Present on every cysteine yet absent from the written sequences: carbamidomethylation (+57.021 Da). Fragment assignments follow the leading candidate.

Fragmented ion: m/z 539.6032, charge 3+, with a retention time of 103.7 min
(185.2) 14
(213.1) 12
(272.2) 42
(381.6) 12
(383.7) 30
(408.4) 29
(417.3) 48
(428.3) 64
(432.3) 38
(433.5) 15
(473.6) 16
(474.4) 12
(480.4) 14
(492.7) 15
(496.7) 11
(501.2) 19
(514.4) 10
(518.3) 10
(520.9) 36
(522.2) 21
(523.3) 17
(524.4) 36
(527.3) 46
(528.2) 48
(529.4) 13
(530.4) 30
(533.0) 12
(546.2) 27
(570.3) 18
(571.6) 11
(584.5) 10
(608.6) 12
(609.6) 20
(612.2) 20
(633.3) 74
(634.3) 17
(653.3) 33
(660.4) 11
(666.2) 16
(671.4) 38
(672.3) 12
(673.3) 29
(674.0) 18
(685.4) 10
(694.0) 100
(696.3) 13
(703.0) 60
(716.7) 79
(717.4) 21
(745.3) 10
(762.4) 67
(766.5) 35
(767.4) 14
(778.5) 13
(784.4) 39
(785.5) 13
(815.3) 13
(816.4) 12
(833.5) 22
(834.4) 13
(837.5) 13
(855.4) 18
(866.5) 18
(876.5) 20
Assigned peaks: [(185.2, "a2"), (213.1, "b2"), (272.2, "y2"), (417.3, "y7^2"), (428.3, "b8^2"), (432.3, "y3"), (433.5, "y3 iso1"), (492.7, "b9^2"), (524.4, "y9^2"), (527.3, "b10-18^2"), (546.2, "y4"), (570.3, "b5"), (633.3, "y5"), (634.3, "y5 iso1"), (653.3, "b6-18"), (671.4, "b6"), (672.3, "b6 iso1"), (673.3, "b12^2"), (703.0, "y12^2"), (745.3, "y6-17"), (762.4, "y6"), (784.4, "b7"), (785.5, "b7 iso1"), (833.5, "y7"), (834.4, "y7 iso1"), (837.5, "b8-18")]
Peptide call: IVDELTIAESNCPR (high, 99%)
Elemental formula: C67H113N19O25S
Monoisotopic mass: 1615.7876 Da
Cleavages seen: 9 of 13
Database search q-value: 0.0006
Observed mass: 1615.788 Da

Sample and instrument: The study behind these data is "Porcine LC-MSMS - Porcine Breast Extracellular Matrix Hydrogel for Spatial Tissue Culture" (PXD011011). The specimen is from Sus scrofa domesticus. The protease here was trypsin. Spectra were acquired on LTQ Orbitrap Elite. Fragment tolerance: 0.5 m/z.